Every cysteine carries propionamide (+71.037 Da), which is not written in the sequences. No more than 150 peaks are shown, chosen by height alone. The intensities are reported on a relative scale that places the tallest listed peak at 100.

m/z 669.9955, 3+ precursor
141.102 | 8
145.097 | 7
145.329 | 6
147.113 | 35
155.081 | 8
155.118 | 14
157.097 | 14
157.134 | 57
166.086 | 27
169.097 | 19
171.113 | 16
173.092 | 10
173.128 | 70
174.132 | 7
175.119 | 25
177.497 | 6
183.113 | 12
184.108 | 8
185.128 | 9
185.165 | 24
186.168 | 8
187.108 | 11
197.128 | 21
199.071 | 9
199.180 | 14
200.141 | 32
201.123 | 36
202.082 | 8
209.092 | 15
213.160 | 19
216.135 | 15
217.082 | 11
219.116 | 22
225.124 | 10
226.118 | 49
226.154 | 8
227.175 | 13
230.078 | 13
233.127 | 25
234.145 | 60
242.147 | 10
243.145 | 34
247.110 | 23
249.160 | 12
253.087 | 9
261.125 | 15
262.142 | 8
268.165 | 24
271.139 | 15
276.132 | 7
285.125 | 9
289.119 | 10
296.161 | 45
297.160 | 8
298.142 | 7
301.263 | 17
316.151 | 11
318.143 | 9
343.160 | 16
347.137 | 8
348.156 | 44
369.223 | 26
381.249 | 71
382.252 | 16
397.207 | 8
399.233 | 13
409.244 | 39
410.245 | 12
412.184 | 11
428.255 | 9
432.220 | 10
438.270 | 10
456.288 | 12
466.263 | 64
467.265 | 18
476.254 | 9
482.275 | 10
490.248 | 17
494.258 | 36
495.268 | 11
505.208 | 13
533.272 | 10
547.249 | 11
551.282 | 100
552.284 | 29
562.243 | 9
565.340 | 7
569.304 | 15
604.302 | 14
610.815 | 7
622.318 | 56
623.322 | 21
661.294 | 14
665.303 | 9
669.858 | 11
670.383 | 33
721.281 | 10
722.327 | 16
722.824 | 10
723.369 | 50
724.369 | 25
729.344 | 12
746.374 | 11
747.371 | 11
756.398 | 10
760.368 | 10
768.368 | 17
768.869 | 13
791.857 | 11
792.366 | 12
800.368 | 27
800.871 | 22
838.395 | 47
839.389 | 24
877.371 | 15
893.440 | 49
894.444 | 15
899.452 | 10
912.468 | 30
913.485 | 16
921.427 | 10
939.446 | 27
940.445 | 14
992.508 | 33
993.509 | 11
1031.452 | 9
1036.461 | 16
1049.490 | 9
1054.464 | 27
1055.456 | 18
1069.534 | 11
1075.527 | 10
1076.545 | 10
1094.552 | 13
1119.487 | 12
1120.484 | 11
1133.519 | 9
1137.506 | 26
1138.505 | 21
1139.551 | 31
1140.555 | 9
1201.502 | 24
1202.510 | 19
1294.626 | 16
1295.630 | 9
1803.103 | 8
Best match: [-17.0265]-QLSIGVNKMDTDTAGPYSK [0.99]
Theoretical neutral mass: 2006.9619 Da
Matched intensity: 29%
Backbone bonds with an ion: 12 of 18
Residues the ladder does not order: Q1-L2, S3-I4, G5-M9
Peak annotations: 551.282 = y5, 234.145 = y2, 622.318 = y6, 723.369 = y7, 226.118 = internal AGP, 838.395 = y8, 348.156 = internal PYS, 494.258 = y4, 147.113 = y1, 552.284 = y5 13C, 1054.464 = y10, 939.446 = y9, 724.369 = y7 13C, 197.128 = a2, 623.322 = y6 13C, 1036.461 = y10-H2O, 271.139 = internal GVN, 216.135 = y2-H2O, 940.445 = y9 13C, 604.302 = y6-H2O, 399.233 = internal GVNK, 729.344 = b14++, 792.366 = y15++, 1069.534 = b10, 225.124 = b2, 533.272 = y5-H2O, 921.427 = y9-H2O, 318.143 = internal GPY, 476.254 = y4-H2O, 397.207 = y3

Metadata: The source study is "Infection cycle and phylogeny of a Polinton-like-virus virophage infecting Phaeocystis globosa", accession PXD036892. The sample: method: Q Exactive HF. Proteolysis was carried out with trypsin. Precursors were fragmented using HCD.